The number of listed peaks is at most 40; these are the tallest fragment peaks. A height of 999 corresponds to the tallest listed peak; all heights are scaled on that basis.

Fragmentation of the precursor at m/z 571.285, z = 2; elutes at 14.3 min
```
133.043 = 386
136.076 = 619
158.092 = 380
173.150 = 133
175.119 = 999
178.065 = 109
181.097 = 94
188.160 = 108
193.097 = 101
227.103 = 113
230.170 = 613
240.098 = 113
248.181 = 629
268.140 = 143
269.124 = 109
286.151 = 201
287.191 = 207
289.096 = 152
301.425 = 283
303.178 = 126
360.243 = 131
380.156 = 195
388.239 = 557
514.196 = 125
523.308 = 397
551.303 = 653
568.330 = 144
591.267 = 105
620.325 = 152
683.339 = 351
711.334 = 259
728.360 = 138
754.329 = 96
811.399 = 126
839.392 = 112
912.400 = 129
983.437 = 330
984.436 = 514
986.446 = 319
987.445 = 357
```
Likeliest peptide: [TMT6plex]-GTYC[Carbamidomethyl]QQR
ID confidence: very high
Modifications: a TMT 6/10/11-plex tag on the N-terminus and carbamidomethylation on C4
Calculated mass: 1140.5549 Da
Observed mass: 1140.555 Da
Marked peaks: 175.12 [y1], 551.30 [b3], 136.08 [imm Y], 230.17 [whole tag], 388.24 [b2], 523.31 [a3], 133.04 [imm C(cam)], 158.09 [y1-NH3], 683.34 [a4], 711.33 [b4], 287.19 [b1], 286.15 [y2-NH3], 289.10 [int(C[Carbamidomethyl]Q)], 360.24 [a2], 811.40 [a5], 303.18 [y2], 839.39 [b5], 591.27 [y4], 754.33 [y5]

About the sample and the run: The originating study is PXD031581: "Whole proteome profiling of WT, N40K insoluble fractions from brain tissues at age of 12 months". Sample source (organism): Mus musculus. The sample: run type: fraction series; material: hippocampus; time: 12 months of age; extract: RIPA-insoluble fraction (8 M urea, 2% SDS); tmt mix: wild type and N40K transgenic; fraction: 30. The digest was prepared with trypsin. Fragmentation by HCD; spectra measured on Q Exactive HF.